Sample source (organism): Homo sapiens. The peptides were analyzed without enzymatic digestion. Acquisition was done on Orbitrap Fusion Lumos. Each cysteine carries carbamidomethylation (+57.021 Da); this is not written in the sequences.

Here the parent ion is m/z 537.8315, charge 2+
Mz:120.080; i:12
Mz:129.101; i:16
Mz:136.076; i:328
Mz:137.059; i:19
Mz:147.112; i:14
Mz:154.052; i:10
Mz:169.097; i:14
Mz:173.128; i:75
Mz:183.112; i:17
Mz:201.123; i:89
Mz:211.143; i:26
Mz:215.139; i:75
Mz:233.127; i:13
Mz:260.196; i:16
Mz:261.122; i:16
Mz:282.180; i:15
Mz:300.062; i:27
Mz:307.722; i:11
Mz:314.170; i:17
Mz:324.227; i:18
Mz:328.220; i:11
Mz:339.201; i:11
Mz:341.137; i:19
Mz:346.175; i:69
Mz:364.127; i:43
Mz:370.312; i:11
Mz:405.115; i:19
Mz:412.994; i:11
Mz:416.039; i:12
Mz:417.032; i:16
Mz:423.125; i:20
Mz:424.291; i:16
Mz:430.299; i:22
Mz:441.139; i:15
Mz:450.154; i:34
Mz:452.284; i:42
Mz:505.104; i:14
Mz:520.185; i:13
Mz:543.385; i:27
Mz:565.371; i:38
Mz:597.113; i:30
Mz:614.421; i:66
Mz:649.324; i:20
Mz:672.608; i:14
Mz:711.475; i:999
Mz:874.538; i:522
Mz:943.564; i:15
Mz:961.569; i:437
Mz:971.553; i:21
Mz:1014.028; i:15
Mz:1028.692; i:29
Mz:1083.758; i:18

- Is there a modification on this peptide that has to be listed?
  No modification to report.

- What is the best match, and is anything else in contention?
  - ISYPALGLLK: very strong

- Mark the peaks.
  129.10 y1-H2O, 136.08 immonium Y, 147.11 y1, 169.10 internal PA, 173.13 a2, 183.11 b2-H2O, 201.12 b2, 233.13 internal YP-CO, 260.20 y2, 261.12 internal YP, 282.18 internal PAL, 339.20 internal PALG, 346.18 b3-H2O, 430.30 y4, 452.28 internal PALGL, 543.39 y5, 565.37 internal PALGLL, 614.42 y6, 711.48 y7, 874.54 y8, 943.56 y9-H2O, 961.57 y9

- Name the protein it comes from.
  Cyclin-dependent kinase-like 1 (CDKL1, Q00532), residues 256 to 265.

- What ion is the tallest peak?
  The ion at m/z 711.475 is y7, corresponding to the last 7 residues (PALGLLK), charge 1+.

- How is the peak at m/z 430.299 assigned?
  The peak at m/z 430.299 is y4: the last 4 residues (GLLK), charge 1+.